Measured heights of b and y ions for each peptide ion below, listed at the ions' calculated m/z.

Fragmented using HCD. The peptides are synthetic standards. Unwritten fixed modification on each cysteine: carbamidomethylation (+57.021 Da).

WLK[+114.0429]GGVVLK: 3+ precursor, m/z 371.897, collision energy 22
147.113 : 0.30 y1,
180.136 : 0.12 y3^2,
229.670 : 0.04 y4^2,
258.181 : 0.01 y5^2,
260.197 : 0.33 y2,
271.658 : 0.10 b3^2,
300.171 : 0.25 b2,
328.679 : 0.01 b5^2,
359.265 : 0.58 y3,
407.761 : 1.00 y7^2,
458.334 : 0.09 y4,
464.303 : 0.66 y8^2,
515.355 : 0.12 y5,
542.309 : 0.03 b3,
572.377 : 0.64 y6,
599.330 : 0.03 b4,
656.351 : 0.04 b5,
755.420 : 0.06 b6,
814.515 : 0.02 y7,
854.488 : 0.04 b7

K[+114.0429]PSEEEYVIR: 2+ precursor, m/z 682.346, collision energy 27
175.119 : 0.14 y1,
288.203 : 0.06 y2,
340.198 : 0.36 b2,
387.271 : 0.04 y3,
427.230 : 0.09 b3,
550.335 : 0.10 y4,
556.273 : 0.09 b4,
561.277 : 0.24 y9^2,
679.377 : 0.09 y5,
685.315 : 0.04 b5,
808.420 : 0.17 y6,
814.358 : 0.03 b6,
937.463 : 0.11 y7,
977.421 : 0.03 b7,
1024.495 : 0.74 y8,
1076.490 : 0.10 b8,
1121.547 : 1.00 y9,
1189.573 : 0.07 b9

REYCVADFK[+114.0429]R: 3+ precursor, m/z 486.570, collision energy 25
175.119 : 0.06 y1,
282.666 : 0.07 y3^2,
286.151 : 0.03 b2,
305.126 : 0.33 b4^2,
340.180 : 0.07 y4^2,
354.660 : 0.10 b5^2,
375.698 : 0.14 y5^2,
390.179 : 0.05 b6^2,
417.257 : 0.13 y2,
425.233 : 0.02 y6^2,
447.692 : 0.01 b7^2,
449.214 : 0.18 b3,
505.248 : 0.01 y7^2,
564.325 : 0.35 y3,
609.245 : 0.97 b4,
679.352 : 1.00 y4,
708.313 : 0.59 b5,
750.389 : 0.87 y5,
779.350 : 0.10 b6,
849.458 : 0.08 y6,
894.377 : 0.09 b7

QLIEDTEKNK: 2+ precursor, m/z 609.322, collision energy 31
147.113 : 0.12 y1,
242.150 : 0.45 b2,
261.156 : 0.33 y2,
355.234 : 0.17 b3,
367.688 : 0.01 y6^2,
389.251 : 0.24 y3,
432.209 : 0.12 y7^2,
484.277 : 0.03 b4,
488.751 : 0.25 y8^2,
518.293 : 0.10 y4,
536.269 : 0.05 b9^2,
545.293 : 0.09 y9^2,
599.304 : 0.02 b5,
619.341 : 0.37 y5,
734.368 : 0.51 y6,
829.394 : 0.03 b7,
863.411 : 0.89 y7,
976.495 : 1.00 y8,
1071.532 : 0.04 b9,
1089.579 : 0.09 y9

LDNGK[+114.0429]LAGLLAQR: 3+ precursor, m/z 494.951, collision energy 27
175.119 : 0.08 y1,
229.118 : 0.23 b2,
244.153 : 0.13 y4^2,
300.695 : 0.05 y5^2,
303.178 : 0.12 y2,
321.664 : 0.02 b5^2,
343.161 : 0.03 b3,
374.215 : 0.80 y3,
378.206 : 0.03 b6^2,
442.235 : 0.03 b8^2,
487.299 : 1.00 y4,
498.777 : 0.06 b9^2,
542.335 : 0.05 y9^2,
570.846 : 0.07 y10^2,
600.383 : 0.15 y5,
627.867 : 0.10 y11^2,
642.321 : 0.14 b5,
657.404 : 0.88 y6,
685.381 : 0.14 y12^2,
728.441 : 0.41 y7,
755.405 : 0.12 b6,
826.442 : 0.08 b7,
841.525 : 0.18 y8,
883.463 : 0.18 b8,
996.547 : 0.18 b9

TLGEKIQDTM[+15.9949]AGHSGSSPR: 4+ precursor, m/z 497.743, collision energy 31
175.119 : 0.08 y1,
215.139 : 0.27 b2,
272.172 : 0.06 y2,
359.204 : 0.06 y3,
364.178 : 0.14 y7^2,
392.688 : 0.05 y8^2,
446.236 : 0.02 y4,
501.725 : 0.07 y10^2,
503.257 : 0.25 y5,
529.923 : 0.25 y15^3,
552.249 : 0.23 y11^2,
572.933 : 0.03 b17^3,
590.289 : 0.42 y6,
591.944 : 1.00 y17^3,
609.762 : 0.25 y12^2,
629.639 : 0.17 y18^3,
673.791 : 0.41 y13^2,
699.838 : 0.02 b13^2,
730.333 : 0.35 y14^2,
784.370 : 0.14 y8,
794.381 : 0.05 y15^2,
855.407 : 0.11 y9,
907.423 : 0.02 b18^2,
1218.517 : 0.02 y12

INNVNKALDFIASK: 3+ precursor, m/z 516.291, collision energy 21
228.134 : 0.23 b2,
234.145 : 0.02 y2,
283.171 : 0.02 y5^2,
305.182 : 0.06 y3,
340.684 : 0.03 y6^2,
342.177 : 0.05 b3,
377.714 : 0.06 b7^2,
397.226 : 0.03 y7^2,
418.266 : 0.06 y4,
434.256 : 0.05 b8^2,
441.246 : 0.04 b4,
491.769 : 0.06 b9^2,
496.792 : 0.02 y9^2,
553.814 : 0.19 y10^2,
565.334 : 0.13 y5,
603.348 : 0.17 y11^2,
621.846 : 0.01 b11^2,
660.370 : 1.00 y12^2,
680.361 : 0.35 y6,
683.383 : 0.02 b6,
717.391 : 0.91 y13^2,
754.421 : 0.10 b7,
793.445 : 0.12 y7,
864.483 : 0.04 y8,
867.505 : 0.02 b8,
982.532 : 0.02 b9

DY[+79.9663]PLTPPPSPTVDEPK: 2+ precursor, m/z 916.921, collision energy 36
147.113 : 0.11 y1,
244.166 : 0.20 y2,
359.064 : 0.77 b2,
373.208 : 0.04 y3,
456.117 : 0.17 b3,
488.235 : 0.05 y4,
533.774 : 0.29 y10^2,
569.201 : 0.06 b4,
582.301 : 0.12 y11^2,
670.248 : 0.06 b5,
785.404 : 0.20 y7,
872.436 : 0.05 y8,
969.489 : 0.32 y9,
1066.542 : 0.57 y10,
1163.594 : 1.00 y11